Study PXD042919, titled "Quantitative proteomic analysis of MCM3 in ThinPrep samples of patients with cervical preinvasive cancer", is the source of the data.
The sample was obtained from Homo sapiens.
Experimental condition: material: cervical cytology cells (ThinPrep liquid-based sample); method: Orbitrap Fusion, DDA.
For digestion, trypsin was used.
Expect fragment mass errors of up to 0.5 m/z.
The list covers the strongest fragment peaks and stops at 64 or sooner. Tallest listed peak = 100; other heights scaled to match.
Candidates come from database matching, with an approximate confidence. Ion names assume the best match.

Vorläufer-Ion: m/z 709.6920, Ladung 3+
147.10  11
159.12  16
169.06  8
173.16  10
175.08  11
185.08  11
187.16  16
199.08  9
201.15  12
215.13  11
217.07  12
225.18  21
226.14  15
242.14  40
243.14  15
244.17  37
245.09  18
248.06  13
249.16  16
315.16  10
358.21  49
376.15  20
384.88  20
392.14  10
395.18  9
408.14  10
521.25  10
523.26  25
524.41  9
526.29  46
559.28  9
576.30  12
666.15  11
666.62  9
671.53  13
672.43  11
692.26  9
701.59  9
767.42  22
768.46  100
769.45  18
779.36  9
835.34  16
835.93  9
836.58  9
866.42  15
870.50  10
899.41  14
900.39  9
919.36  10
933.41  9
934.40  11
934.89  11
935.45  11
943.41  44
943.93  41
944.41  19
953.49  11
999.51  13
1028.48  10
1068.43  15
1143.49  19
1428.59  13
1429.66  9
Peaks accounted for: y1+ 147.10 | b2-NH3+ 225.18 | b2+ 242.14 | y2+ 248.06 | y3-H2O+ 358.21 | y3+ 376.15 | b9-H2O++ 521.25 | y4+ 523.26 | y4+ iso1 524.41 | y6+ 767.42 | y13++ 779.36 | y14++ 835.34 | y7+ 866.42 | y8-H2O+ 935.45 | y16++ 943.41 | y8+ 953.49 | y9+ 1068.43 | y12+ 1428.59 | y12+ iso1 1429.66
Possible sequences:
#1 LQSELKTMQDSVEDFKTK (confidence 99%)
Modifications: none; Precursor error: -1.1 ppm; Explained intensity: 33%; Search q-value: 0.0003; Protein's organism: Homo sapiens; Neutral mass: 2126.054 Da